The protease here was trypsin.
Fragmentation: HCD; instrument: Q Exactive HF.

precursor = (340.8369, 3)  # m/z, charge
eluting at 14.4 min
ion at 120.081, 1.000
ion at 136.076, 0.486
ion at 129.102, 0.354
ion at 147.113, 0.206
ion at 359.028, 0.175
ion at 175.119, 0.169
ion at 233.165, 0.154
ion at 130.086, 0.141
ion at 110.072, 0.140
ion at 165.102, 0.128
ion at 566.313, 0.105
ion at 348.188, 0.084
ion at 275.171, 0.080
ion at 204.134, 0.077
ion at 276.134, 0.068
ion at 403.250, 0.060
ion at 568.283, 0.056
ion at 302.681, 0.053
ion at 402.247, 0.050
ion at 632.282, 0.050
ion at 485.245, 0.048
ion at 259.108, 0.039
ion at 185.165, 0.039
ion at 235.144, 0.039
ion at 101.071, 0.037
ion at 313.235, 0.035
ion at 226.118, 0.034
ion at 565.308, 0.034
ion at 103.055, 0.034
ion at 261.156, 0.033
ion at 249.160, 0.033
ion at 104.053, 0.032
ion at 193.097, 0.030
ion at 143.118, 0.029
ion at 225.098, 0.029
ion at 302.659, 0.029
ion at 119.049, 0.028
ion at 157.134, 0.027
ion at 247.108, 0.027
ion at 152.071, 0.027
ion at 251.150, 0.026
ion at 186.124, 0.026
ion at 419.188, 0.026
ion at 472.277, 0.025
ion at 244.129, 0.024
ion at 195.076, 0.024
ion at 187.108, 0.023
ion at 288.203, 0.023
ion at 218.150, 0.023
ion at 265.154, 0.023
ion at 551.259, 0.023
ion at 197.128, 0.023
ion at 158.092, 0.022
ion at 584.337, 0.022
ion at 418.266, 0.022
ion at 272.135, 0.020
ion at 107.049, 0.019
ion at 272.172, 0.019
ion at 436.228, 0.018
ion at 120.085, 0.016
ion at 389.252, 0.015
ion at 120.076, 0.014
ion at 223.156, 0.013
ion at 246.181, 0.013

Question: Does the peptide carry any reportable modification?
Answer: Yes. To be listed: oxidation on M4.

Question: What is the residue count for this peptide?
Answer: A total of 8 residues.

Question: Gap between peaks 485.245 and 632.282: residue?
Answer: With a residue mass of 147.035, methionine (M) with oxidation matches the gap of 147.037.

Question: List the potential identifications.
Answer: LFQM[Oxidation]HSNK [high]

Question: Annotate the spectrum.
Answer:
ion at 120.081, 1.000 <immonium F>
ion at 136.076, 0.486 <none>
ion at 129.102, 0.354 <y1-18>
ion at 147.113, 0.206 <y1>
ion at 359.028, 0.175 <none>
ion at 175.119, 0.169 <none>
ion at 233.165, 0.154 <a2>
ion at 130.086, 0.141 <y1-17>
ion at 110.072, 0.140 <immonium H>
ion at 165.102, 0.128 <none>
ion at 566.313, 0.105 <none>
ion at 348.188, 0.084 <y3>
ion at 275.171, 0.080 <none>
ion at 204.134, 0.077 <none>
ion at 276.134, 0.068 <none>
ion at 403.250, 0.060 <none>
ion at 568.283, 0.056 <y5-64>
ion at 302.681, 0.053 <none>
ion at 402.247, 0.050 <none>
ion at 632.282, 0.050 <y5>
ion at 485.245, 0.048 <y4>
ion at 259.108, 0.039 <none>
ion at 185.165, 0.039 <none>
ion at 235.144, 0.039 <none>
ion at 101.071, 0.037 <immonium Q>
ion at 313.235, 0.035 <none>
ion at 226.118, 0.034 <none>
ion at 565.308, 0.034 <none>
ion at 103.055, 0.034 <none>
ion at 261.156, 0.033 <b2>
ion at 249.160, 0.033 <none>
ion at 104.053, 0.032 <immonium M>
ion at 193.097, 0.030 <none>
ion at 143.118, 0.029 <none>
ion at 225.098, 0.029 <none>
ion at 302.659, 0.029 <none>
ion at 119.049, 0.028 <none>
ion at 157.134, 0.027 <none>
ion at 247.108, 0.027 <none>
ion at 152.071, 0.027 <none>
ion at 251.150, 0.026 <none>
ion at 186.124, 0.026 <none>
ion at 419.188, 0.026 <none>
ion at 472.277, 0.025 <none>
ion at 244.129, 0.024 <y2-17>
ion at 195.076, 0.024 <none>
ion at 187.108, 0.023 <none>
ion at 288.203, 0.023 <none>
ion at 218.150, 0.023 <none>
ion at 265.154, 0.023 <none>
ion at 551.259, 0.023 <none>
ion at 197.128, 0.023 <none>
ion at 158.092, 0.022 <none>
ion at 584.337, 0.022 <none>
ion at 418.266, 0.022 <none>
ion at 272.135, 0.020 <none>
ion at 107.049, 0.019 <none>
ion at 272.172, 0.019 <none>
ion at 436.228, 0.018 <none>
ion at 120.085, 0.016 <none>
ion at 389.252, 0.015 <none>
ion at 120.076, 0.014 <none>
ion at 223.156, 0.013 <none>
ion at 246.181, 0.013 <none>

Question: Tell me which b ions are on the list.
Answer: b2.

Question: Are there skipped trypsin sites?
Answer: It has none.

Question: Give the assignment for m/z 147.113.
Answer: m/z 147.113 corresponds to y1, i.e. the last residue (K), charge 1+.